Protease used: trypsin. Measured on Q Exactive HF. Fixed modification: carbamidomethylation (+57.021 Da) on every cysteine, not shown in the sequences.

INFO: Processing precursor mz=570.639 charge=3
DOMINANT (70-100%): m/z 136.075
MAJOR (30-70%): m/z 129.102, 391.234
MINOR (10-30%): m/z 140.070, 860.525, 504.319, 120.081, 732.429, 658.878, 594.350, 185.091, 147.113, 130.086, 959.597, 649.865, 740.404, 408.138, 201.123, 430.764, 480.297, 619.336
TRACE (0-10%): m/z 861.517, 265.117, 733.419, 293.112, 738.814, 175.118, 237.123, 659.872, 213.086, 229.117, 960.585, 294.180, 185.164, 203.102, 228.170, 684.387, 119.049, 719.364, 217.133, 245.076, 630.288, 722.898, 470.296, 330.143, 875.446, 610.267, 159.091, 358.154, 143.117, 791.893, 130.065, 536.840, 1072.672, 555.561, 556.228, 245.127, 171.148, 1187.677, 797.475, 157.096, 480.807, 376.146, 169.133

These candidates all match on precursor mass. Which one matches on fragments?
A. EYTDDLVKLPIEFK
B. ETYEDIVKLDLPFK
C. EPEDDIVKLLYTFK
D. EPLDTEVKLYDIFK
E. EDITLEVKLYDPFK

Result: B, ETYEDIVKLDLPFK. The number of matched b and y ions is 4 for A, 15 for B, 2 for C, 2 for D and 5 for E.

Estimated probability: 99%
Matched peaks:
120.081 → imm F
129.102 → y(1)-H2O
130.086 → y(1)-NH3
136.075 → imm Y
147.113 → y(1)
201.123 → internal-DI-CO
203.102 → a(2)
213.086 → b(2)-H2O
217.133 → internal-PF-CO
228.170 → internal-VK
229.117 → internal-DI
237.123 → internal-TY-CO
245.076 → internal-ED
245.127 → internal-PF
265.117 → internal-TY
293.112 → internal-YE
294.180 → y(2)
376.146 → b(3)-H2O
391.234 → y(3)
408.138 → internal-YED
430.764 → y(7)(2+)
470.296 → internal-KLDL
480.297 → y(8)(2+)
504.319 → y(4)
536.840 → y(9)(2+)
594.350 → y(10)(2+)
619.336 → y(5)
649.865 → y(11)-H2O(2+)
658.878 → y(11)(2+)
732.429 → y(6)
740.404 → y(12)(2+)
860.525 → y(7)
959.597 → y(8)
1072.672 → y(9)